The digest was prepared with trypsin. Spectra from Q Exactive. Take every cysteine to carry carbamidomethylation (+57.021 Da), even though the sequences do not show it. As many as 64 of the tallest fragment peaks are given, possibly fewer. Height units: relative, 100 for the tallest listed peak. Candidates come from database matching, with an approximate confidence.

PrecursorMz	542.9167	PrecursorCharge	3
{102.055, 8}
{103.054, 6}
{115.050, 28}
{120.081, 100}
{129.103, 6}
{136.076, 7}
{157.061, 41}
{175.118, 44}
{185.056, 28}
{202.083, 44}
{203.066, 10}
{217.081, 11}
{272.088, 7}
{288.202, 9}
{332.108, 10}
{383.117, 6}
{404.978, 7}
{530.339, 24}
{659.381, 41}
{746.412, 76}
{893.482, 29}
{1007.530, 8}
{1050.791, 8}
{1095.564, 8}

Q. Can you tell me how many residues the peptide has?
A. Residue count: 13.

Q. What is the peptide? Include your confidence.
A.
1. SNSDESNFSEK(+114.04)LR (prob. 0.99)

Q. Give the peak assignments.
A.
| m/z | ion |
|---|---|
| 102.055 | imm. E |
| 120.081 | imm. F |
| 175.118 | y1 |
| 185.056 | b2-NH3 |
| 202.083 | b2 |
| 203.066 | int SD |
| 217.081 | int ES |
| 272.088 | b3-NH3 |
| 288.202 | y2 |
| 332.108 | int SDE |
| 530.339 | y3 |
| 659.381 | y4 |
| 746.412 | y5 |
| 893.482 | y6 |
| 1007.530 | y7 |

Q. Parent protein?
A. B-cell lymphoma/leukemia 10 (BCL10, O95999), residues 136 to 148.

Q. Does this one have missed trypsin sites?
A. Missed sites: 0.

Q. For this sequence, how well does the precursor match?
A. The expected m/z is 542.9167, making the error +0.1 ppm.

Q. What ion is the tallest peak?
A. The peak at m/z 120.081 is assigned to imm. F, which represents the immonium ion of phenylalanine.